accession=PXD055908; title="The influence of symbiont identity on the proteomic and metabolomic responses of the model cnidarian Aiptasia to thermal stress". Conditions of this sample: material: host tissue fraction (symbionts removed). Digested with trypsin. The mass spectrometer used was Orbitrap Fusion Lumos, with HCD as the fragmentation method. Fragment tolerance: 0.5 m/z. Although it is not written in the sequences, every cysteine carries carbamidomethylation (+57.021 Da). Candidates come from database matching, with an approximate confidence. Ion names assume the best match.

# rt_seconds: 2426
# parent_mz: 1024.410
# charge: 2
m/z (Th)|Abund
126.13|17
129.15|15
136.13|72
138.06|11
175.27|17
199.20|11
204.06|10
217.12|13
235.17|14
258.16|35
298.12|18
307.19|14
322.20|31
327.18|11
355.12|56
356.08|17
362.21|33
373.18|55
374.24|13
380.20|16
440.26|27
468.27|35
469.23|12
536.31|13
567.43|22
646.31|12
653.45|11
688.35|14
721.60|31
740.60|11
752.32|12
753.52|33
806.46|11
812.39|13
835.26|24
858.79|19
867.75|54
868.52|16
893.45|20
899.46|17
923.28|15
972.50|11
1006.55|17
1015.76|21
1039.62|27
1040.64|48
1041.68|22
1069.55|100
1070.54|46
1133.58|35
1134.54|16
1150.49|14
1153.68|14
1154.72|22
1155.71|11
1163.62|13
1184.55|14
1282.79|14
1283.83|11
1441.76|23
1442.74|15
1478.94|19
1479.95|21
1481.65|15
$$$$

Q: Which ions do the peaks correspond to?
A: imm(Y) at 136.13; y1 at 175.27; b2-H2O at 199.20; b2 at 217.12; y2 at 322.20; b3-H2O at 362.21; b3 at 380.20; y9^2 at 567.43; y5 at 653.45; y6 at 752.32; y12^2 at 753.52; b13^2 at 806.46; y7 at 899.46; precursor-H2O^2 at 1015.76; y9 at 1133.58; y9 M+1 at 1134.54

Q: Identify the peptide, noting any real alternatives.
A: ESYYPCDPHFVTDDM(+15.99)R
Confidence: confident, 99%

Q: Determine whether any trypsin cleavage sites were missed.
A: Missed sites: 0.